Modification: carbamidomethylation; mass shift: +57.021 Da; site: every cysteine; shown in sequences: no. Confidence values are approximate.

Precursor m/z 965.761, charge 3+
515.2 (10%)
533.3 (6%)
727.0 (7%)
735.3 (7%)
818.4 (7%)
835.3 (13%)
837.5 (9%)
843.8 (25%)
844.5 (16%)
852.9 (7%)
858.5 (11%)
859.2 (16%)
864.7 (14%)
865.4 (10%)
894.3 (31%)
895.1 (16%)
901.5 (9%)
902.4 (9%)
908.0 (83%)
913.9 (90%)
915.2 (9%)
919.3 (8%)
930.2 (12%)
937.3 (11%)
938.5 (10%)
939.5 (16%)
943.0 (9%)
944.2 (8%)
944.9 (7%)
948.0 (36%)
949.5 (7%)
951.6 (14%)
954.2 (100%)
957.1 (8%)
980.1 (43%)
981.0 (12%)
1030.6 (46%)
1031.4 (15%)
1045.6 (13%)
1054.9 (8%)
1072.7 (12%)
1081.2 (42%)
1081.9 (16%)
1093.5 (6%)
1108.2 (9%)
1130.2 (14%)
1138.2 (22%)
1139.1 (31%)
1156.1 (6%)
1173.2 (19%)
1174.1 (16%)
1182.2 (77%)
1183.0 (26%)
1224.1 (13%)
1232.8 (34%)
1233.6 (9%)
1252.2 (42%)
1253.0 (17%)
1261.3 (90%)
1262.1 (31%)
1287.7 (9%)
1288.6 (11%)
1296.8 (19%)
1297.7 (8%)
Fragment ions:
- y9, 949.5
- y13^2, 727.0
- y15^2, 843.8
- y17^2, 951.6
- y18^2, 980.1
- y19^2, 1030.6
- y20^2, 1081.2
- y22^2, 1182.2
- y23^2, 1232.8
- y24^2, 1261.3
- y25^2, 1296.8
- y26^3, 913.9
- b6, 533.3
- b8, 735.3
- b10, 937.3
- b21^2, 1081.9
- b6-18, 515.2
- b9-18, 818.4
- y16^2 or b18^2, 894.3
Candidate peptides: {"GVFAGTSDTTGNTPHPMDCTDM(+15.99)VIGAAR": 0.70, "GVFAGTSDTTGNTPHPM(+15.99)DCTDMVIGAAR": 0.30}
The fragments leave the site open.
Precursor neutral mass: 2894.261 Da

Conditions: The sample was obtained from Magallana gigas. Recorded for this sample: material: gill mitochondria; extract: phosphoprotein-enriched mitochondrial proteins. The peptides come from proteins digested with trypsin. MS2 resolution: low (0.5 m/z tolerance).